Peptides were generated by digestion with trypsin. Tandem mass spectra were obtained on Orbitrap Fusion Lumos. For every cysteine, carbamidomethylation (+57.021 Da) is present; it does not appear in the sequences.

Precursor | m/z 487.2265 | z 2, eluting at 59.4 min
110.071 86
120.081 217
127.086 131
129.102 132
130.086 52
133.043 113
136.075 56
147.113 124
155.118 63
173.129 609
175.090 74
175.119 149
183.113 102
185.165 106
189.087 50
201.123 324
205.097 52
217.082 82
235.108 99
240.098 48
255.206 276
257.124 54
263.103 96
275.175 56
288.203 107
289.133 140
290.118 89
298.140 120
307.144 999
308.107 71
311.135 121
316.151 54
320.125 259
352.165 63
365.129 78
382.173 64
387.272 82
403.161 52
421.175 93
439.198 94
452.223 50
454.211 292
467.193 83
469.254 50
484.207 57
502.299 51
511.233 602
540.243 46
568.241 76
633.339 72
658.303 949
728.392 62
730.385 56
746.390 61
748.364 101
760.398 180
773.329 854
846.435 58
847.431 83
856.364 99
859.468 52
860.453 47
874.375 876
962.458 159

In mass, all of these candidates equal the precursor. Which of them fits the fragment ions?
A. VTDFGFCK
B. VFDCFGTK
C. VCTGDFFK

Answer: A, VTDFGFCK.

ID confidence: 0.99
Peak labels: y1 +K at 147.113, y2 +C at 307.144, y3 +F at 454.211, y4 +G at 511.233, y5 +F at 658.303, y6 +D at 773.329, y7 +T at 874.375, b2 +VT at 201.123, b3 +D at 316.151, y1-H2O at 129.102, y1-NH3 at 130.086, y2-H2O at 289.133, y2-NH3 at 290.118, y7-H2O at 856.364, b2-H2O at 183.113, b3-H2O at 298.140, a2 at 173.129, int(TD-CO) at 189.087, int(FG) at 205.097, int(TD) at 217.082, int(DF-CO) at 235.108, int(DF) at 263.103, int(FC) at 308.107, int(DFG) at 320.125, int(FGF) at 352.165, int(GFC) at 365.129, int(TDFG) at 421.175, int(DFGF) at 467.193, immonium F at 120.081, immonium C(cam) at 133.043